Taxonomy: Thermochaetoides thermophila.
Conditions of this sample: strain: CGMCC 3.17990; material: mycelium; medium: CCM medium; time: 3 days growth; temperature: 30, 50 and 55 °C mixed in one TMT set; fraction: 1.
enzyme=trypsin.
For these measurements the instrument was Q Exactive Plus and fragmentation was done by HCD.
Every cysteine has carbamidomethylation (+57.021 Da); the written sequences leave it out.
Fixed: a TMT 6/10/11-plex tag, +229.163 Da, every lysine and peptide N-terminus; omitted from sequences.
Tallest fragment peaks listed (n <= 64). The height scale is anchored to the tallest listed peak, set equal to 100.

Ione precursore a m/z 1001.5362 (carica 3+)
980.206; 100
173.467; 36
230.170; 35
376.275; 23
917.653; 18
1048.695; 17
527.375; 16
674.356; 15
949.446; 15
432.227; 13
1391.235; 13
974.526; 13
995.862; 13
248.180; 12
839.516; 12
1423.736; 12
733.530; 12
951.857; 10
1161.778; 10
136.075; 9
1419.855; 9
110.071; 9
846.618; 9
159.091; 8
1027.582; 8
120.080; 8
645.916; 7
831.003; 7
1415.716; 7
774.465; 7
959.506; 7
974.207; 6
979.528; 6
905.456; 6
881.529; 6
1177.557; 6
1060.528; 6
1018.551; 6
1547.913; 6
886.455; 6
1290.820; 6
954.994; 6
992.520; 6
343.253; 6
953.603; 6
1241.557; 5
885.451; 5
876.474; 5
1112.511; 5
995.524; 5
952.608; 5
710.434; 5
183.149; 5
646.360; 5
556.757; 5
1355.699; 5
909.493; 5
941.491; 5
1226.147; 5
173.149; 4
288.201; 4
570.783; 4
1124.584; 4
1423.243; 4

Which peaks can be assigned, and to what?
- p-CH4SO+++, 980.206
- intact tag, 230.170
- y1, 376.275
- y4, 917.653
- y5, 1048.695
- b4, 674.356
- b6, 949.446
- b2, 432.227
- p-NH3+++, 995.862
- y2, 733.530
- y6, 1161.778
- immonium Y, 136.075
- y8, 1419.855
- y3, 846.618
- y13++, 1027.582
- y7++, 645.916
- y10++, 831.003
- y9++, 774.465
- y11++, 881.529
- b8-CH4SO, 1177.557
- y9, 1547.913
- b6-CH4SO isotope, 886.455
- y7, 1290.820
- b8, 1241.557
- b6-CH4SO, 885.451
- b7, 1112.511
- p-H2O+++, 995.524
- y8++, 710.434
- a4, 646.360

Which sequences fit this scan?
SDLEM(ox)QYETLQEELMALKK
Certainty: 0.99
Next best: n/a

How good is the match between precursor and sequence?
Expected m/z 1001.5393; deviation -3.1 ppm.

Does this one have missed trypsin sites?
No cut occurred after K18, so the count is 1.

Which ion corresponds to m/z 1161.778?
What appears at m/z 1161.778 is y6, namely the last 6 residues (LMALKK), charge 1+.